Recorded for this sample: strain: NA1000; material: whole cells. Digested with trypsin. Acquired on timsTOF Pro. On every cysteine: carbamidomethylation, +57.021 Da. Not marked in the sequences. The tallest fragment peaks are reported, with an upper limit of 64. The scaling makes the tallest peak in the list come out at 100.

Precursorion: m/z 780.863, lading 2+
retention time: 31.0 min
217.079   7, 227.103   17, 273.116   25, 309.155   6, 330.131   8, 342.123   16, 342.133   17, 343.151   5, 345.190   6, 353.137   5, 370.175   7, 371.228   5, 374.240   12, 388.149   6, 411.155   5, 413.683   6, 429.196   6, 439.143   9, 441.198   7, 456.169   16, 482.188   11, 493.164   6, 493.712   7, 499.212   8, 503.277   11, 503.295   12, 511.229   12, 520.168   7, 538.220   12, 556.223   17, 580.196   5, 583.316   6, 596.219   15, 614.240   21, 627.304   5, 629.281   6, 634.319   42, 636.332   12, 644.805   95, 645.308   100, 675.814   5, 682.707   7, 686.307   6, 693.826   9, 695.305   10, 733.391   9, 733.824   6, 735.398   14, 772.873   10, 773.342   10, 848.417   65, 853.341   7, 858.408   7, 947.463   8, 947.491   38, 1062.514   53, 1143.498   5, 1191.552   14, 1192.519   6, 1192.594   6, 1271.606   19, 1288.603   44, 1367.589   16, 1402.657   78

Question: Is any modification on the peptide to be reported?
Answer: No modification to report.

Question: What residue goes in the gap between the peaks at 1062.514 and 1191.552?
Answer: Observed difference: 129.038. Matching residue: glutamate (E). Residue mass: 129.043.

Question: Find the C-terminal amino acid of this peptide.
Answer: Lysine, symbol K.

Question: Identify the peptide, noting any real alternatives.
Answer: SANPEDVDVMEAGVK 99%

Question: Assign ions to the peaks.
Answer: y(4) 374.24 | y(5) 503.28 | y(6) 634.32 | y(7) 733.39 | y(8) 848.42 | y(9) 947.49 | y(10) 1062.51 | y(11) 1191.55 | y(12) 1288.60 | y(12)²⁺ 644.81 | y(13) 1402.66 | b(3) 273.12 | b(4) 370.18 | b(5) 499.21 | b(6) 614.24 | b(5)-NH3 482.19 | b(7)-H2O 695.31 | internal PE 227.10 | internal DVD 330.13 | internal DVDV 429.20 | internal PEDV 441.20 | internal NPED 456.17 | internal PEDVD 556.22 | y(12)²⁺+i 645.31

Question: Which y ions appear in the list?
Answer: y4, y5, y6, y7, y8, y9, y10, y11, y12 and y13.

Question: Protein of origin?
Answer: TonB-dependent receptor (CCNA_01042, A0A0H3C705), residues 601 to 615.

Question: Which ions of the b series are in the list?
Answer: b3, b4, b5 and b6.

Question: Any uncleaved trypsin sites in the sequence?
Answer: Zero.